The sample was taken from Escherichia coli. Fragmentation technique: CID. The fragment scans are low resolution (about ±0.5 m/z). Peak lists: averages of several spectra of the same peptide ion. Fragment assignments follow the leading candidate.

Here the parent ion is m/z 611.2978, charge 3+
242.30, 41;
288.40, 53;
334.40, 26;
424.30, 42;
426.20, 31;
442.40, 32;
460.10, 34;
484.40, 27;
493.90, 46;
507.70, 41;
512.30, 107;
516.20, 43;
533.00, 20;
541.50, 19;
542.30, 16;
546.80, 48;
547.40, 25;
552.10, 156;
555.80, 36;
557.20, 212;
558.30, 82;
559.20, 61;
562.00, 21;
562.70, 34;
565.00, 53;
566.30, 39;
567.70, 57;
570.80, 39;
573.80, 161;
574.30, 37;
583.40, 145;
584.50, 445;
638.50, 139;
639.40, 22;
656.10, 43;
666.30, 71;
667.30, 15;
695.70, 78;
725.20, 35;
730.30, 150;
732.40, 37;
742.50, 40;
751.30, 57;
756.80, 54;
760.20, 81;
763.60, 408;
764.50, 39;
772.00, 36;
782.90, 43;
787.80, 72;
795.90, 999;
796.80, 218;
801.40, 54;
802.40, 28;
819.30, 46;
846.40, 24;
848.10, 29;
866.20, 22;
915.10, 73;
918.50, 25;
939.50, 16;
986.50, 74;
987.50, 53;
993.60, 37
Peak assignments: 512.30 -> y4, 583.40 -> y5, 730.30 -> y6, 801.40 -> y7, 986.50 -> y9, 493.90 -> y9++, 638.50 -> y12++, 760.20 -> y14++, 795.90 -> y15++, 573.80 -> y16+++, 242.30 -> b2, 442.40 -> b4, 557.20 -> b5, 846.40 -> b8, 552.10 -> b11++, 558.30 -> b5 M+1, 802.40 -> y7 M+1, 987.50 -> y9 M+1
Ranked matches:
1. LKAEDM[Oxidation]AAANAM[Oxidation]ASHLR: 99%
Chemical formula: C74H126N24O26S2
Calculated monoisotopic mass: 1830.8717 Da
Intensity explained: 48%
Bond coverage: 10 of 16
Species: Escherichia coli
Residues the ladder does not order: M6-A8, A9-N10, S14-R17